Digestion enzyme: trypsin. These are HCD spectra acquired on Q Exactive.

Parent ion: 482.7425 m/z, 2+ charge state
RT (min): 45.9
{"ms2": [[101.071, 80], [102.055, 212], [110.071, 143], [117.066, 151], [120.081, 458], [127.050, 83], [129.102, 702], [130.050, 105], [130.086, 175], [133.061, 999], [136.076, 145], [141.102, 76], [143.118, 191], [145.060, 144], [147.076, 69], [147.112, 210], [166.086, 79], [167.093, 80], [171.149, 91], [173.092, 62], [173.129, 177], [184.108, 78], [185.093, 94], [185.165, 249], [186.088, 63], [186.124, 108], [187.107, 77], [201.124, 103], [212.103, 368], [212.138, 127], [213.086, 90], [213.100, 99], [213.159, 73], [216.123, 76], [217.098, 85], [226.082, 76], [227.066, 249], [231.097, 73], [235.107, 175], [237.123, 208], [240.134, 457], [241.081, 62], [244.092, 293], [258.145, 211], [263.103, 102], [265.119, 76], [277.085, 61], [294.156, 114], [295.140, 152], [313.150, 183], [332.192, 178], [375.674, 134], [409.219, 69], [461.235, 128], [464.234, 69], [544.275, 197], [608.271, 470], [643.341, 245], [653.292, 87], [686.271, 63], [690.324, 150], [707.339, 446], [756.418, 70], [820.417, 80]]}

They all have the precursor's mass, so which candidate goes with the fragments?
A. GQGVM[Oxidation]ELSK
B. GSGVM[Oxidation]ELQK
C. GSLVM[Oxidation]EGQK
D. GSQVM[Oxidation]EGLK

Result: C, GSLVM[Oxidation]EGQK.

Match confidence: 99%
Peaks accounted for:
  129.102 y1-H2O
  608.271 y5
  240.134 b3-H2O
  707.339 y6
  643.341 y6-CH4SO
  102.055 imm E
  258.145 b3
  147.112 y1
  544.275 y5-CH4SO
  332.192 y3
  130.086 y1-NH3
  117.066 a2
  145.060 b2
  461.235 y4
  127.050 b2-H2O
  101.071 imm Q
  820.417 y7